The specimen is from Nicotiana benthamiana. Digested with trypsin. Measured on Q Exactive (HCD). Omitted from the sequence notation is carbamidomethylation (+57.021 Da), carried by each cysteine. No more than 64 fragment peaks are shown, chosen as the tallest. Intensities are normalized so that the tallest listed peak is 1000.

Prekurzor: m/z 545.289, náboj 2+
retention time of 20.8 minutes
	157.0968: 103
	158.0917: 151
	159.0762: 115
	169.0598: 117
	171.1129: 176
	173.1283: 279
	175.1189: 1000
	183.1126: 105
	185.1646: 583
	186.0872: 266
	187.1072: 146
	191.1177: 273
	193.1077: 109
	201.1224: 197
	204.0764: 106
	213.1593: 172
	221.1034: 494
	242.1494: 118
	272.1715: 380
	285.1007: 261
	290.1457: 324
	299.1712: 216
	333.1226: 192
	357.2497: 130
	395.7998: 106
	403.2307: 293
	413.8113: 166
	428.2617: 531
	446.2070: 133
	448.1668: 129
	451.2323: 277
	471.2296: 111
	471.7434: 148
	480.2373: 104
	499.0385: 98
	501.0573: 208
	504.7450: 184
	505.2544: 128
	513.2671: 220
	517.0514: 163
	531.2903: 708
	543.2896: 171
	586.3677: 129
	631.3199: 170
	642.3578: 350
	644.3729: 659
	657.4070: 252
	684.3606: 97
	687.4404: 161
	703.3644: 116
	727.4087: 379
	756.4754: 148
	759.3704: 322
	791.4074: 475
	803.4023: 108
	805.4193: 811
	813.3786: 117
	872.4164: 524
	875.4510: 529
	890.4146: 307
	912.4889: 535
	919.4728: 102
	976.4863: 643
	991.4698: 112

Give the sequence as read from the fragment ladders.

In neutral form, the 2+ precursor at m/z 545.289 has a mass of 1088.563 Da.

The y ladder begins at 19.018 (water plus a proton) and is read from the C-terminus:
y1 175.1189: +156.1011 = R
y2 290.1457: +115.0268 = D
y3 403.2307: +113.0850 = L/I
y4 531.2903: +128.0596 = Q
y5 644.3729: +113.0826 = L/I
y6 791.4074: +147.0345 = M(+15.99)
y7 919.4728: +128.0654 = Q
y8 976.4863: +57.0135 = G
MH+ minus the last y ion: 113.08 = L/I

From a start of one proton (1.007), the b ions read from the N-terminal end:
b2 171.1129: +170.1056 = a gap (could be A + V, or G + L/I, in either order)
b3 299.1712: +128.0583 = Q
b4 446.2070: +147.0358 = M(+15.99)

IGQM[Oxidation]IQIDR, calculated mass 1088.565 Da, is the peptide that was matched. These steps cannot tell L from I.

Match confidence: very high, 99%
Peak labels: y1-NH3 = 158.09 | b2 = 171.11 | y1 = 175.12 | y2 = 290.15 | b3 = 299.17 | int(GQM[Oxidation]) = 333.12 | y3 = 403.23 | b4 = 446.21 | y7-H2O 2+ = 451.23 | y8-NH3 2+ = 480.24 | y4 = 531.29 | y5 = 644.37 | y6-CH4SO = 727.41 | y6 = 791.41 | y8-CH4SO = 912.49 | y7 = 919.47 | y8 = 976.49